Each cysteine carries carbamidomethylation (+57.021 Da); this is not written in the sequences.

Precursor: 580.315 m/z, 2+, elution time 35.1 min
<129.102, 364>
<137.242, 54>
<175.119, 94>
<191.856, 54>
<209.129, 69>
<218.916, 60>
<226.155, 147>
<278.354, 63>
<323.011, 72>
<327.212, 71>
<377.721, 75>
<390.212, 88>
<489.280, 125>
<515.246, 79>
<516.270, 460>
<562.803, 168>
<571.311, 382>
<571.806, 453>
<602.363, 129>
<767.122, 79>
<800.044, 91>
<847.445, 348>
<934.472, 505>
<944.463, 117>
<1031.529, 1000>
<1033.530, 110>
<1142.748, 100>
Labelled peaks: 175.12 y1 +R, 390.21 y3 +NT, 489.28 y4 +V, 602.36 y5 +L, 847.45 y7 +NM, 934.47 y8 +S, 1031.53 y9 +P, 516.27 y9^2+, 226.16 b2 +KP, 209.13 b2-NH3, 571.31 parent-H2O^2+, 571.81 parent-NH3^2+
Putative peptide: KPSNMLVNTR [0.99]
PTMs: none
Cleavages seen: 7 of 9
Order taken from the database: N4-M5, N8-T9

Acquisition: The sample was prepared from Homo sapiens. Fragmentation technique: HCD.